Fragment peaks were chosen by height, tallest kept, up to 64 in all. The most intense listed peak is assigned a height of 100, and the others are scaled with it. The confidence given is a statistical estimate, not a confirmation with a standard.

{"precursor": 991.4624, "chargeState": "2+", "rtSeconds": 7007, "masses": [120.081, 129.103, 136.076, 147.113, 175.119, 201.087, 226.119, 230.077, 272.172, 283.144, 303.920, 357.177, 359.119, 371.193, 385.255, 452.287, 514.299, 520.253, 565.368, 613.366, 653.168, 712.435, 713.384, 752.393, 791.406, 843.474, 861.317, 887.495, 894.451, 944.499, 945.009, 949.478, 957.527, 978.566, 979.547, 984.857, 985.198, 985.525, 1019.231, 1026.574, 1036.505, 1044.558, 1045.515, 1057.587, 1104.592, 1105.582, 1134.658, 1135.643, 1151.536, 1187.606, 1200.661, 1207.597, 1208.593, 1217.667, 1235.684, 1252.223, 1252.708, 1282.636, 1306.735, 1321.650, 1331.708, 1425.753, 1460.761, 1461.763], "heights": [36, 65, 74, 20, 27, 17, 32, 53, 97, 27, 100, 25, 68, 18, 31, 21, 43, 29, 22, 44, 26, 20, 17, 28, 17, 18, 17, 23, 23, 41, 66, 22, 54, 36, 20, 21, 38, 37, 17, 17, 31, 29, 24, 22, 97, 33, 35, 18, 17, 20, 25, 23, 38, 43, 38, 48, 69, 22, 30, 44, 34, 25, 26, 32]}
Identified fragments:
| m/z | ion |
|---|---|
| 175.12 | y1 |
| 272.17 | y2 |
| 385.26 | y3 |
| 514.30 | y4 |
| 613.37 | y5 |
| 712.44 | y6 |
| 843.47 | y7 |
| 957.53 | y8 |
| 1104.59 | y9 |
| 1217.67 | y10 |
| 1331.71 | y11 |
| 1460.76 | y12 |
| 230.08 | b2 |
| 359.12 | b3 |
| 861.32 | b7-NH3 |
| 357.18 | int. ENL |
| 120.08 | F immonium |
| 136.08 | Y immonium |
| 1461.76 | y12 13C |
Possible sequences:
* NDEYENLFNMVVEIPR	0.90
Mods: none
Chemical formula: C87H132N22O29S
Error: -7.5 ppm
Share of listed intensity explained: 38%
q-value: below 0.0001
Protein: Inorganic pyrophosphatase 2, mitochondrial (Ppa2, Q91VM9)
Neutral mass: 1980.910 Da
Order not fixed by the main ion series: N1-D2

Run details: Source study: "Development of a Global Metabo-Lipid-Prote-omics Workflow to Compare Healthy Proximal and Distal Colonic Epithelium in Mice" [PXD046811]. The sample originates from Mus musculus. Experimental condition: genotype: wild type; health: healthy. enzyme=trypsin. Data were collected with HCD fragmentation on Q Exactive HF-X.